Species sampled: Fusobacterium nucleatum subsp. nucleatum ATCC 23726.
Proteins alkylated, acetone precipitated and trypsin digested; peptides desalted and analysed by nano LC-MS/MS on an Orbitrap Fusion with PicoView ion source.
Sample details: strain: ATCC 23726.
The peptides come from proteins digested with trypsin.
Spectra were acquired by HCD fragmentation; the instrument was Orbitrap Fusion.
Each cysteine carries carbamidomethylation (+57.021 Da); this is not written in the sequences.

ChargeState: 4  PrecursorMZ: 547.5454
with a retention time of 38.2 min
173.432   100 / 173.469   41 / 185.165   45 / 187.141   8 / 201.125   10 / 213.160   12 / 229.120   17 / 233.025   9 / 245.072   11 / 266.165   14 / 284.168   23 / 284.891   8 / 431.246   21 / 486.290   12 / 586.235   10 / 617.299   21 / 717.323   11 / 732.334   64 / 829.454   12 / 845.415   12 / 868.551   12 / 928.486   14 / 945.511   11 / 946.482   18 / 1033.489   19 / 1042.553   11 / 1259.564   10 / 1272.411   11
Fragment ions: a2 at 185.17 | b2 at 213.16 | int(VE) at 229.12 | y2 at 284.17 | y3 at 431.25 | y5 at 617.30 | y6 at 732.33 | y7 at 845.42 | b8 at 928.49 | y9 at 1033.49
Rank 1: IVEDITKEILSTIDADFHK (probable, 90%)
Modifications: none | Error: +2.5 ppm | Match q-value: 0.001 | Order not fixed by the main ion series: I1-V2, E3-E8, S11-T12, A15-D16, H18-K19